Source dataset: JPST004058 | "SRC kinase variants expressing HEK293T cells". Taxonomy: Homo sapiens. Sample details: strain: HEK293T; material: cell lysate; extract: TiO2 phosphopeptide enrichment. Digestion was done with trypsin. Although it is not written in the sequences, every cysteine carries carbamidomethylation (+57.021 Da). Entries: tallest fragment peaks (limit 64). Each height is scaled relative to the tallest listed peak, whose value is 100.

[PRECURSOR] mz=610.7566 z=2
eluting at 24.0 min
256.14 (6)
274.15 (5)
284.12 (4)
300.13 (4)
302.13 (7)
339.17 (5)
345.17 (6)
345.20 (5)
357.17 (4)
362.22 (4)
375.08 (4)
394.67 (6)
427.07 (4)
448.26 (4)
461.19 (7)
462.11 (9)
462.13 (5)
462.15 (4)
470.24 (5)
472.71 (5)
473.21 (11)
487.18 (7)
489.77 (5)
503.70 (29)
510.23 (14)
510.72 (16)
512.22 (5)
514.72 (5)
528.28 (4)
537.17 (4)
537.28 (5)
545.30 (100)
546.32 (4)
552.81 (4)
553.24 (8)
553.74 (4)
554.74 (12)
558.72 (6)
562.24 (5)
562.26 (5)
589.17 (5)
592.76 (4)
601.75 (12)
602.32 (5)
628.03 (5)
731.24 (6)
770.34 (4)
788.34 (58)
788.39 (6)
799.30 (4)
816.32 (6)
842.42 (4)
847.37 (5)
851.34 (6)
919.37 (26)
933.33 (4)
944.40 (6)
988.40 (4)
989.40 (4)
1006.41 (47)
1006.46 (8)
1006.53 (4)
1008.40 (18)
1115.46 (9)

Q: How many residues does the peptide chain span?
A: Length: 10 residues.

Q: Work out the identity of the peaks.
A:
* 448.26 = y4
* 545.30 = y5
* 788.34 = y6
* 919.37 = y7
* 1006.41 = y8
* 503.70 = y8++
* 553.24 = y9++
* 302.13 = b3
* 528.28 = y5-NH3
* 988.40 = y8-H2O
* 601.75 = p-H2O++
* 462.11 = SMY(ph) internal
* 989.40 = y8-H2O M+1

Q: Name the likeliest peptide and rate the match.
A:
#1 DVSMY(ph)PSSVR [almost certain]

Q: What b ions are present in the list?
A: b3.

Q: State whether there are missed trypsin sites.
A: The peptide contains none.